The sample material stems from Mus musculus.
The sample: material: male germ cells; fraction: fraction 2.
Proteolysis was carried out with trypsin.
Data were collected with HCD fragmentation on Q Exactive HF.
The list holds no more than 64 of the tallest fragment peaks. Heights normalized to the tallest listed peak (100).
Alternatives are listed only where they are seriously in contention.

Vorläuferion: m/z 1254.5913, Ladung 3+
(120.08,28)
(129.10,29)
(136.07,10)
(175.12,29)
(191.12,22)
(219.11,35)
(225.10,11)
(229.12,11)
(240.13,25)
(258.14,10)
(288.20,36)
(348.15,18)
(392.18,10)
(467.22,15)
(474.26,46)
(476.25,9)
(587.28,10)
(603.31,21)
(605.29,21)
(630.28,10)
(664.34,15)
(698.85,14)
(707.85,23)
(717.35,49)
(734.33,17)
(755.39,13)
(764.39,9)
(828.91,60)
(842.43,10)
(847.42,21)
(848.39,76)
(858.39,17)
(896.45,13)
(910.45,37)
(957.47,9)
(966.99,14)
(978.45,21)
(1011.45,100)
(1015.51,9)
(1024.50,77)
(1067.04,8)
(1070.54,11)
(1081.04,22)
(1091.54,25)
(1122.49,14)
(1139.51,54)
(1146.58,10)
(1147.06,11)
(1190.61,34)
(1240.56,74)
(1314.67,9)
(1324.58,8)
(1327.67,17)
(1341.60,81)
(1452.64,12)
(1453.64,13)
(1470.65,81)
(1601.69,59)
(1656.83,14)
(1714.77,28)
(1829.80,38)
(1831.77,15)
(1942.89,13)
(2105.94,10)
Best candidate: FAEKEELMLVHSLEYIDLMETTQYMNEGELR, 99%
Cleavages seen: 28 of 30; Order taken from the database: F1-A2, G28-E29
Fragment ions: 1011.45 -> y8, 1341.60 -> y11, 1470.65 -> y12, 1024.50 -> b17++, 848.39 -> y7, 1240.56 -> y10, 828.91 -> b14++, 1601.69 -> y13, 1139.51 -> y9, 717.35 -> y6, 474.26 -> y4, 1829.80 -> y15, 910.45 -> b15++, 288.20 -> y2, 219.11 -> b2, 1190.61 -> b10, 175.12 -> y1, 1714.77 -> y14, 120.08 -> imm F, 240.13 -> internal-EK-H2O, 1091.54 -> b9, 707.85 -> b12++, 1081.04 -> b18++, 191.12 -> a2, 605.29 -> b5, 847.42 -> b7, 978.45 -> b8, 603.31 -> y5, 348.15 -> b3, 734.33 -> b6, 1327.67 -> b11, 467.22 -> internal-HSLE, 664.34 -> b11++, 1122.49 -> y9-NH3, 966.99 -> b16++, 1656.83 -> b14, 698.85 -> b12-H2O++, 755.39 -> b13-H2O++, 1453.64 -> y12-H2O iso1, 1942.89 -> y16, 1452.64 -> y12-H2O, 225.10 -> internal-HS, 229.12 -> internal-ID, 587.28 -> b5-H2O, 136.07 -> imm Y, 258.14 -> internal-EK, 2105.94 -> y17, 392.18 -> internal-YID, 476.25 -> b4, 764.39 -> b13++, 1324.58 -> y11-NH3